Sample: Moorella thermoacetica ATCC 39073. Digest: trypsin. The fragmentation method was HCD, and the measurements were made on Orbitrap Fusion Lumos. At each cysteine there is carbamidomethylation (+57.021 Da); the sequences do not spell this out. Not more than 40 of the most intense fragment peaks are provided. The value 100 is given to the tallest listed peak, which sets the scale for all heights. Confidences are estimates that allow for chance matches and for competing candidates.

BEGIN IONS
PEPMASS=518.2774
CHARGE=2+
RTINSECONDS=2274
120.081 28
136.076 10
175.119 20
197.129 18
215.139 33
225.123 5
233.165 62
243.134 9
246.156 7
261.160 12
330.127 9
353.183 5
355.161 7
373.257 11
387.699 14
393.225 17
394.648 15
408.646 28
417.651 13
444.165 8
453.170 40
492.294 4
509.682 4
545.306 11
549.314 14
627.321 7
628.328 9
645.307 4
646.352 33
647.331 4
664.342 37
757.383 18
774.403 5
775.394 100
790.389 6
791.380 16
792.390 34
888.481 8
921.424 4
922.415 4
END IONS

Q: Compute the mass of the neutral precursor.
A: Applying (m/z − 1.00728) × 2 yields 1034.540 Da.

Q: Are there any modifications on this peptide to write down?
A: No modifications to list.

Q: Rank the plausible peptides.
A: FIETGDVVR
How sure: almost certain

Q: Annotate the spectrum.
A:
* 175.119 = y1+ +R
* 373.257 = y3+ +VV
* 545.306 = y5+ +GD
* 646.352 = y6+ +T
* 775.394 = y7+ +E
* 888.481 = y8+ +I
* 261.160 = b2+ +FI
* 757.383 = y7-H2O+
* 233.165 = a2+
* 215.139 = internal IE-CO
* 225.123 = internal IE-H2O
* 243.134 = internal IE
* 120.081 = imm(F)

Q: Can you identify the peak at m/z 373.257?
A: mz=373.257; ion=y3+; description=the last 3 residues (VVR), charge 1+

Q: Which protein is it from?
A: Elongation factor P (efp, Q2RI92), residues 165 to 173.

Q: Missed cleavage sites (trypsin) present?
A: None were missed.